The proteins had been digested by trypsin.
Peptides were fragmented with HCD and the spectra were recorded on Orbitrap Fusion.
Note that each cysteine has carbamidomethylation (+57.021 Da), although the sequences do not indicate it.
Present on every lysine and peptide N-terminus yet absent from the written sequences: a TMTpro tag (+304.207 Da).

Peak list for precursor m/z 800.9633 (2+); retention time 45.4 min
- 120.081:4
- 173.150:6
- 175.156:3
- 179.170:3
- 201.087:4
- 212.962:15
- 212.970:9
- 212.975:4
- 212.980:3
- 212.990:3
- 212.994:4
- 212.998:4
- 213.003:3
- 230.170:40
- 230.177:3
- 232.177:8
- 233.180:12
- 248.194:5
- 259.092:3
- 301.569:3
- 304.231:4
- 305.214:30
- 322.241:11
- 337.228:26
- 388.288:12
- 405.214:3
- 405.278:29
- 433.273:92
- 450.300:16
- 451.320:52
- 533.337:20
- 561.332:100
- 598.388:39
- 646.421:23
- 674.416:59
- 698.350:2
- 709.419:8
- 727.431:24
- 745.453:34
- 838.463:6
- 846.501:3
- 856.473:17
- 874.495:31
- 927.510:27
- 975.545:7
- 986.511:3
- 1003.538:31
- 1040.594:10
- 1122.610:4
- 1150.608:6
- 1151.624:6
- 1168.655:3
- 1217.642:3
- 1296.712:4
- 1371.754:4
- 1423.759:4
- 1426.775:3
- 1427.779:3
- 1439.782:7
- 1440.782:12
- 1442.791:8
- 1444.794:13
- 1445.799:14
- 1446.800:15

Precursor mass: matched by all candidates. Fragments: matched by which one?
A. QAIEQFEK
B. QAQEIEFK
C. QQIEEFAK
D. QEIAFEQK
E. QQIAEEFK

The answer is E, QQIAEEFK.

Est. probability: 99%
Peak labels: 120.081: imm(F); 201.087: internal AE; 259.092: internal EE; 305.214: whole tag; 405.278: a1; 433.273: b1; 451.320: y1; 533.337: a2; 561.332: b2; 598.388: y2; 646.421: a3; 674.416: b3; 709.419: y3-H2O; 727.431: y3; 745.453: b4; 838.463: y4-H2O; 846.501: a5; 856.473: y4; 874.495: b5; 927.510: y5; 975.545: a6; 986.511: b6-NH3; 1003.538: b6; 1040.594: y6; 1122.610: a7; 1150.608: b7; 1151.624: y7-NH3; 1168.655: y7